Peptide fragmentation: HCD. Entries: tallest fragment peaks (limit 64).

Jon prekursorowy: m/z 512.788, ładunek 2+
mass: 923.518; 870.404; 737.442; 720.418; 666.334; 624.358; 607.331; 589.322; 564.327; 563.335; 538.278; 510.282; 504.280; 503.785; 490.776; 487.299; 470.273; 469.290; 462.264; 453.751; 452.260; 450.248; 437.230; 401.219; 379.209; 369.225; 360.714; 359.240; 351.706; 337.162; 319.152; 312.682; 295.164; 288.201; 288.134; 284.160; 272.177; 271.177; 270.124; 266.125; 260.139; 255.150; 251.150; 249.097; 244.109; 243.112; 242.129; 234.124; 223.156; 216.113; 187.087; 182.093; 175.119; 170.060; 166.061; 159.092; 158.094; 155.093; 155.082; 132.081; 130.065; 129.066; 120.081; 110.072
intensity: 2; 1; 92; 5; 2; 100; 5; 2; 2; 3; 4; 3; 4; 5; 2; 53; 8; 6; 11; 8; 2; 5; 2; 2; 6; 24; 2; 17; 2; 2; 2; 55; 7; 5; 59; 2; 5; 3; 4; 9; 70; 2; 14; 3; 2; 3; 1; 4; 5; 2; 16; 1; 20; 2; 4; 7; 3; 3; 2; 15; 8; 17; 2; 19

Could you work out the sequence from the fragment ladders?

Precursor record: m/z 512.788 | charge 2+ | neutral mass 1023.561 Da.

y series, read from the C-terminus, starting from water plus a proton (19.018):
y1 175.119: +156.101 = R
y2 288.201: +113.082 = L/I
y3 359.240: +71.039 = A
y4 487.299: +128.059 = Q
y5 624.358: +137.059 = H
y6 737.442: +113.084 = L/I
y7 923.518: +186.076 = W
Taking the last y ion from MH+ leaves 101.05 = T

b ions read from the N-terminal end; the starting point is a proton (1.007):
b2 288.134: +287.127 = a gap, perhaps M + R, or T + W
b3 401.219: +113.085 = L/I
b4 538.278: +137.059 = H
b5 666.334: +128.056 = Q
Whole peptide (MH+, less water) minus the last b ion: 340.22 = residues not identified by this step

Answer: the peptide is TWLHQALR, with calculated mass 1023.561 Da. The steps do not tell L from I, so the letters chosen there are not shown by the ladders.

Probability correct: 0.99
Marked peaks: 624.358 [y5], 737.442 [y6], 260.139 [a2], 288.134 [b2], 312.682 [y5++], 487.299 [y4], 369.225 [y6++], 175.119 [y1], 110.072 [H immonium], 359.240 [y3], 251.150 [int. LH], 462.264 [y7++], 266.125 [int. HQ], 470.273 [y4-NH3], 453.751 [y7-NH3++], 159.092 [W immonium], 379.209 [int. LHQ], 469.290 [y4-H2O], 223.156 [int. LH-CO], 607.331 [y5-NH3], 450.248 [int. LHQA], 720.418 [y6-NH3], 503.785 [p-H2O++], 288.201 [y2], 504.280 [p-NH3++], 538.278 [b4], 270.124 [b2-H2O], 271.177 [y2-NH3], 158.094 [y1-NH3], 510.282 [a4], 337.162 [int. HQA], 923.518 [y7], 666.334 [b5], 401.219 [b3], 437.230 [int. WLH], 360.714 [y6-NH3++]